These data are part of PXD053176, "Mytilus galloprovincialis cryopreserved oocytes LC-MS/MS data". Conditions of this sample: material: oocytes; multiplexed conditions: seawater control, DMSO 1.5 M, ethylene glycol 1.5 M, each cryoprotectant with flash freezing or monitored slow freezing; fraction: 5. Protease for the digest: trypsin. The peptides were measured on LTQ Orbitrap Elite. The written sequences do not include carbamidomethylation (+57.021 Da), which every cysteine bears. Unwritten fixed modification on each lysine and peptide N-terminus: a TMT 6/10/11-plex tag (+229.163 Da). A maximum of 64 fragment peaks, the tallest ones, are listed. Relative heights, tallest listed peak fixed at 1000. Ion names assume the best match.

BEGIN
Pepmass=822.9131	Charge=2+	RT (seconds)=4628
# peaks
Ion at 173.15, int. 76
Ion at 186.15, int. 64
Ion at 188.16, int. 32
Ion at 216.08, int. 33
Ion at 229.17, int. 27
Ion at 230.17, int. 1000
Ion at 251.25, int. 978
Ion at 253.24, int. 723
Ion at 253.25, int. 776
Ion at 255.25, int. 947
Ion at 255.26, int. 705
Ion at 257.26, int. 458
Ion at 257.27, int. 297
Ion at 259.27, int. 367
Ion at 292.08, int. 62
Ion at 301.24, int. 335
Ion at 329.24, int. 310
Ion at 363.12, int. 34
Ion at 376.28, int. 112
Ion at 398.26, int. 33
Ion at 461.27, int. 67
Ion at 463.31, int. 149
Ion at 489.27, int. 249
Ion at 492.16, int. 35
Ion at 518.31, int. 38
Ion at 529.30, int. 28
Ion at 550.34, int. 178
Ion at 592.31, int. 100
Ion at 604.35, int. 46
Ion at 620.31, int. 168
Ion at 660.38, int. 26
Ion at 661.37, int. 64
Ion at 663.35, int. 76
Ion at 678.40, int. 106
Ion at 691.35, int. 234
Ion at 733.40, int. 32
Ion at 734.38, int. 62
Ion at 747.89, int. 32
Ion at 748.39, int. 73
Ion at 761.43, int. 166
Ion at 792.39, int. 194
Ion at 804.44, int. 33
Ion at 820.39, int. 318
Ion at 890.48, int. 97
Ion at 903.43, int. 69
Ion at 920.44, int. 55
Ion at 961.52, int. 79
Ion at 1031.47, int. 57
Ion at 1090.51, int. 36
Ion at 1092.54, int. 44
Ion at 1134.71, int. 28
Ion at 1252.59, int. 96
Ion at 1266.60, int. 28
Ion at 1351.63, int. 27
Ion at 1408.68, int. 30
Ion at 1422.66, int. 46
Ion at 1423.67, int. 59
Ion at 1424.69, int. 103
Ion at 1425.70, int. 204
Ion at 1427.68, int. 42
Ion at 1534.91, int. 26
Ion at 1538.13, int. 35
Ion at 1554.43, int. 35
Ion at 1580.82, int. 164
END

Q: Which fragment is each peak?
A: y1 +K at 376.28, y2 +S at 463.31, y3 +S at 550.34, y4 +Q at 678.40, b1 +V at 329.24, b2 +C at 489.27, b3 +M at 620.31, b4 +A at 691.35, b5 +E at 820.39, y4-H2O at 660.38, y4-NH3 at 661.37, y5-CH4SO at 761.43, y6-CH4SO at 890.48, y7-CH4SO at 961.52, y9-CH4SO at 1252.59, b6-CH4SO at 903.43, a1 at 301.24, a2 at 461.27, a3 at 592.31, a4 at 663.35, a5 at 792.39, internal-CMA at 363.12, internal-CMAE at 492.16, intact tag at 230.17

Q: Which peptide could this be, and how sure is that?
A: VCMAEM(+15.99)QSSK, probability 0.99

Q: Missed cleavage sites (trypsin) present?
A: There are none.

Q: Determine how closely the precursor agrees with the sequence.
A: We calculate m/z 822.9116, so the error is +1.8 ppm.